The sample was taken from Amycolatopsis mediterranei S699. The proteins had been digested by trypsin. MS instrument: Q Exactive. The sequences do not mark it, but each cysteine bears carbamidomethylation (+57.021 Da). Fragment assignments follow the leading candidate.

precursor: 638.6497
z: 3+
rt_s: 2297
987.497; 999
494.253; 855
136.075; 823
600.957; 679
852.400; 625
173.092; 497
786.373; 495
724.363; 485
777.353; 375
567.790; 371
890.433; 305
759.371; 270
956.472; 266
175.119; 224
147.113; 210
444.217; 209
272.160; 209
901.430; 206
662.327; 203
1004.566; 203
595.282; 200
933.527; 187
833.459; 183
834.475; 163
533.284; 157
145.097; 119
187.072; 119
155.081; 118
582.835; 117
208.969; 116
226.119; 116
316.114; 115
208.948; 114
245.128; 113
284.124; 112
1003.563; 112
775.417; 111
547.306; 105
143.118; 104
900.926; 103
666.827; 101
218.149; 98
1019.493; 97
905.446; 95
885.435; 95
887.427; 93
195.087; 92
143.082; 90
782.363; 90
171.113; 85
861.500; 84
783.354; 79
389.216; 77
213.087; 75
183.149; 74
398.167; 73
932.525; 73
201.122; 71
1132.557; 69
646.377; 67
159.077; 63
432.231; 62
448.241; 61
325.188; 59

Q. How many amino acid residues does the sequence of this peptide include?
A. Residues: 17.

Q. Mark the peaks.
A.
- y(1), 175.119
- a(2), 183.149
- internal PGE, 284.124
- internal PGEN, 398.167
- y(3), 432.231
- y(7)-H2O^2+, 444.217
- y(4), 533.284
- y(16)^3+, 600.957
- y(5), 662.327
- y(11)^2+, 666.827
- y(13)^2+, 759.371
- y(6), 777.353
- b(8), 782.363
- y(15)^2+, 852.400
- y(7)-H2O, 887.427
- y(16)^2+, 900.926
- y(16)^2+ iso1, 901.430
- y(7), 905.446
- y(8), 1019.493
- y(9), 1132.557

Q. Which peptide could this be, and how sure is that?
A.
#1 LPGENAAELNKDETAWR, probability 0.99